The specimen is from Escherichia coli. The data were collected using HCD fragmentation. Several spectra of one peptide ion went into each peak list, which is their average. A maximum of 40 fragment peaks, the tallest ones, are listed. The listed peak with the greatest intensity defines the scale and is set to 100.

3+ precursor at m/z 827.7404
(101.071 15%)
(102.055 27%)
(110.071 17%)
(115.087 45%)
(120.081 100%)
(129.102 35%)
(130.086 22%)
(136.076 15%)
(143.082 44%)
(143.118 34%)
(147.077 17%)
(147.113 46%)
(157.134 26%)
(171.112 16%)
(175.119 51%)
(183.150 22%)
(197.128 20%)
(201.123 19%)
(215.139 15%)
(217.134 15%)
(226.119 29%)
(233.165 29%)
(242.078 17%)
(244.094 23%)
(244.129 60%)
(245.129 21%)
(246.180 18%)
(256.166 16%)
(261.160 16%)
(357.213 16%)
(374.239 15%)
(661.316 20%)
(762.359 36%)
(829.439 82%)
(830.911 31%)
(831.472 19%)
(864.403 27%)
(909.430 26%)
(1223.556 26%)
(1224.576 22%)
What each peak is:
* 101.071 = imm. Q
* 102.055 = imm. E
* 115.087 = a2
* 120.081 = imm. F
* 129.102 = y1-18
* 130.086 = y1-17
* 143.082 = b2
* 147.113 = y1
* 246.180 = y2
* 256.166 = b3
* 357.213 = y3-17
* 374.239 = y3
* 661.316 = y6
* 762.359 = y7
* 909.430 = y8
Leading candidate: AAIDSGLVDM[+15.9949]IDLELFTGDDQVK
Match confidence: 0.90
Modifications: oxidation on M10 | Chemical formula: C107H173N25O40S | Calculated monoisotopic mass: 2480.1992 Da | Matched intensity: 42% | From protein: 3-dehydroquinate dehydratase (aroD, P05194) | Order not shown by the fragments: D4-L15, G18-D20